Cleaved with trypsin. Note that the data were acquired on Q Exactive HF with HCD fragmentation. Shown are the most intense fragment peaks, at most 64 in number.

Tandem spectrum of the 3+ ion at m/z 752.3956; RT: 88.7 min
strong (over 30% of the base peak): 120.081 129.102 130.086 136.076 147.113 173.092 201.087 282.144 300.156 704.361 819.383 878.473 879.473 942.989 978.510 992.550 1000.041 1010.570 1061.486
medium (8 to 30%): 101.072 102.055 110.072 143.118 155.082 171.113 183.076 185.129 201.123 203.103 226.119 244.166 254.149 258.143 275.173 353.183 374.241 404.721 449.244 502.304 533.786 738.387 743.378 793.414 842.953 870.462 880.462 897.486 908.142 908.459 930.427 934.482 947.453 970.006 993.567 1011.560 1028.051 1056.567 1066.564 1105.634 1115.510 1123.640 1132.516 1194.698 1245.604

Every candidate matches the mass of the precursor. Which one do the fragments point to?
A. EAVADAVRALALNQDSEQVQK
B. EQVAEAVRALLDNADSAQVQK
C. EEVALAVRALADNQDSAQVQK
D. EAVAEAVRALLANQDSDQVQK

Best fit: D

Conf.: 0.99
Peak labels:
101.072	Imm-Q
102.055	a1
129.102	y1-H2O
130.086	y1-NH3
143.118	int. AV-CO
147.113	y1
171.113	int. AV
173.092	a2
183.076	b2-H2O
185.129	int. AL
201.087	b2
258.143	y2-NH3
275.173	y2
282.144	b3-H2O
300.156	b3
353.183	b4-H2O
374.241	y3
404.721	b8-H2O++
449.244	b9++
502.304	y4
704.361	y6
793.414	y14++
819.383	y7
842.953	y15++
878.473	y16++
879.473	b9-H2O
880.462	b9-NH3
897.486	b9
930.427	y8-NH3
934.482	y17-NH3++
942.989	y17++
947.453	y8
970.006	y18-NH3++
978.510	y18++
992.550	b10-H2O
1010.570	b10
1028.051	y19++
1061.486	y9
1105.634	b11-H2O
1115.510	y10-NH3
1123.640	b11
1132.516	y10
1194.698	b12
1245.604	y11